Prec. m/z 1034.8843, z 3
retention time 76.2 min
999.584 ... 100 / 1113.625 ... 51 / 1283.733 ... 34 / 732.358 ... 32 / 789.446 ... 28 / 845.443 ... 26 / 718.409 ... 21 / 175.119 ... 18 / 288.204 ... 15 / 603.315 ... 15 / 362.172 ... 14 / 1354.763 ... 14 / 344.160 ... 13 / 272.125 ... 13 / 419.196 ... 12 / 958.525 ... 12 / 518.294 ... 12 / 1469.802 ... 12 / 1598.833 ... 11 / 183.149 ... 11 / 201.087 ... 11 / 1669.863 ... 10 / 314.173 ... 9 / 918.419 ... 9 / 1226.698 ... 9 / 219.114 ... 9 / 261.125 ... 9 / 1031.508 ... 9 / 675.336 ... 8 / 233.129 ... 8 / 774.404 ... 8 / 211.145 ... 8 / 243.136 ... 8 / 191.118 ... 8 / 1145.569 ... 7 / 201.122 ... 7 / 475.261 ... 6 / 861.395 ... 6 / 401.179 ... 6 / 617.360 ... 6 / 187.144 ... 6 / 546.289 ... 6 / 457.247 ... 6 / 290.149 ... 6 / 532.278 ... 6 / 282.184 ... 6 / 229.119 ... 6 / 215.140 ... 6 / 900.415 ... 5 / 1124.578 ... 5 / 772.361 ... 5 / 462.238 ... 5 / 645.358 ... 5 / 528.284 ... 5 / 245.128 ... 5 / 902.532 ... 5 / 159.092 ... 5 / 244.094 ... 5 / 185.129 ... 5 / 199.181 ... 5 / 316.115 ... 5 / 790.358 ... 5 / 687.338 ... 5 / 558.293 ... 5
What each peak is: 175.119 -> y1, 183.149 -> internal IP-CO, 185.129 -> internal AL, 187.144 -> internal TL-CO, 191.118 -> a2, 201.087 -> internal AE, 201.122 -> internal LS, 211.145 -> internal IP, 215.140 -> internal TL, 219.114 -> b2, 229.119 -> internal EV, 233.129 -> internal PY-CO, 243.136 -> internal LE, 244.094 -> internal EN, 261.125 -> internal PY, 272.125 -> internal AEA, 282.184 -> internal PIA, 288.204 -> y2, 290.149 -> b3, 314.173 -> internal EAL, 344.160 -> internal PYT-H2O, 362.172 -> internal PYT, 401.179 -> b4-H2O, 419.196 -> b4, 518.294 -> y4, 603.315 -> b6, 617.360 -> y5, 718.409 -> y6, 732.358 -> b7, 789.446 -> y7, 902.532 -> y8, 999.584 -> y9, 1113.625 -> y10, 1283.733 -> y12, 1354.763 -> y13
Top hit: AFAEALEVIPYTLSENAGLNPIATVTELR (prob. 95%)
PTMs: none; Calculated mass: 3101.6285 Da; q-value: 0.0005; Observed mass: 3101.631 Da; Order not shown by the fragments: A1-F2, A5-L6, V8-N16, G18-L19, T26-E27

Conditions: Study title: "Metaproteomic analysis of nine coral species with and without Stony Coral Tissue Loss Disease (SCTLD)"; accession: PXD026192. Experimental condition: organism: Pseudodiploria clivosa; material: coral nubbin (tissue with skeleton). Digestion of the proteins employed trypsin. Instrument for these spectra: Orbitrap Fusion Lumos.